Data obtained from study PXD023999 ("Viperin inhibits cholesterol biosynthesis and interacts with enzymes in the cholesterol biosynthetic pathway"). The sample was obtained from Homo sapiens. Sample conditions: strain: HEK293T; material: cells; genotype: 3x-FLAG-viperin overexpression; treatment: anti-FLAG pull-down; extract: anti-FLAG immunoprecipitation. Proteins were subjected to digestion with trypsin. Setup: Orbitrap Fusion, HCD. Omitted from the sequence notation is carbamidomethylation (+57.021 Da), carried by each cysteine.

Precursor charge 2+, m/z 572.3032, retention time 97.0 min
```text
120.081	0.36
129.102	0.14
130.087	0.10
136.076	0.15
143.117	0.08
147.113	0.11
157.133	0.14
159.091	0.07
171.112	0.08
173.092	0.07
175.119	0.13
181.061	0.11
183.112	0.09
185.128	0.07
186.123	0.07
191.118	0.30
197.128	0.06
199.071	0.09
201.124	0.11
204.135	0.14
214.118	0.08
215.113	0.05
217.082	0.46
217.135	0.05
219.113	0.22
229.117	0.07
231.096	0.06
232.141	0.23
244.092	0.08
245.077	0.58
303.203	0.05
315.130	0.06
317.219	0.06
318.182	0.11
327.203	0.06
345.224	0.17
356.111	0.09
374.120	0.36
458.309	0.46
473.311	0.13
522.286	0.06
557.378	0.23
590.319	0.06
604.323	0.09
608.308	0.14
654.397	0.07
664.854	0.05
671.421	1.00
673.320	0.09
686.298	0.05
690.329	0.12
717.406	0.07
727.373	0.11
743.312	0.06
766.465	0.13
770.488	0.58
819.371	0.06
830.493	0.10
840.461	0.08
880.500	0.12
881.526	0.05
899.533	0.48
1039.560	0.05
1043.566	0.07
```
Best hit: DEEVNVLIGR (99%)
Chemical formula: C48H82N14O18
Mass error: -1.1 ppm
Explained intensity: 56%
Backbone bonds with an ion: 8 of 9
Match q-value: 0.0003
Protein match: S-adenosylmethionine-dependent nucleotide dehydratase RSAD2 (RSAD2, Q8WXG1)
Organism: Homo sapiens
Precursor neutral mass: 1142.592 Da
Specificity: one end was not made by the enzyme
Fragment annotation: [(671.42, "y6"), (245.08, "b2"), (770.49, "y7"), (899.53, "y8"), (217.08, "a2"), (458.31, "y4"), (374.12, "b3"), (232.14, "y2"), (557.38, "y5"), (345.22, "y3"), (175.12, "y1"), (201.12, "internal EV-CO"), (356.11, "b3-H2O"), (171.11, "internal IG"), (143.12, "internal IG-CO"), (214.12, "internal VN"), (186.12, "internal VN-CO"), (654.40, "y6-NH3"), (229.12, "internal EV"), (327.20, "internal NVL"), (686.30, "b6"), (215.11, "y2-NH3"), (881.53, "y8-H2O")]